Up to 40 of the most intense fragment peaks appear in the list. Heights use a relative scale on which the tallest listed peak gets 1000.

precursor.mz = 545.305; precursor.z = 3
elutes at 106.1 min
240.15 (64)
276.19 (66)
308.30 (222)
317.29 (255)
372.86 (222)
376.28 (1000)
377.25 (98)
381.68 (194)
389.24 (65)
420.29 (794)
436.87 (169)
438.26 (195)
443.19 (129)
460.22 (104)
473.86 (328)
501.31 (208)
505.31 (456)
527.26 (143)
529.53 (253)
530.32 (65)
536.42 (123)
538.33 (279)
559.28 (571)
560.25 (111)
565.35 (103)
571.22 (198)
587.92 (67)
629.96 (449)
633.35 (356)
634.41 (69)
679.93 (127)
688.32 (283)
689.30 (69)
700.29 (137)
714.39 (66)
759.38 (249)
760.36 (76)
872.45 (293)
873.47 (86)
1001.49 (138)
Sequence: FQLAVEALEQEK(+229.16) (near certain, 99%)
Monoisotopic mass: 1632.8926 Da; Matched intensity: 74%; Cleavages seen: 10 of 11; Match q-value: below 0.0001; Organism: Homo sapiens; Neutral mass: 1632.893 Da; Order not shown by the fragments: F1-Q2
Fragment annotation:
y1 376.28
y2 505.31
y3 633.35
y3++ 317.29
y4++ 381.68
y5++ 438.26
y6++ 473.86
y7++ 538.33
y8++ 587.92
y10++ 679.93
b2 276.19
b3 389.24
b4 460.22
b5 559.28
b6 688.32
b7 759.38
b8 872.45
b8++ 436.87
b9 1001.49
b9++ 501.31
b10++ 565.35
b11++ 629.96
b4-NH3 443.19
y1 isotope 377.25
b5 isotope 560.25
y3 isotope 634.41
b6 isotope 689.30
b7 isotope 760.36
b8 isotope 873.47

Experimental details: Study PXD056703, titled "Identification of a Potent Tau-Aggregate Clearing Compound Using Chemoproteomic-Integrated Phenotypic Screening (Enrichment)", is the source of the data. The sample was taken from Homo sapiens. Sample conditions: strain: SH-SY5Y; material: cell lysate; extract: streptavidin enrichment of probe-labelled proteins. Proteins were proteolysed with trypsin. Instrument: Orbitrap Fusion Lumos, CID. Fragment tolerance: 0.5 m/z.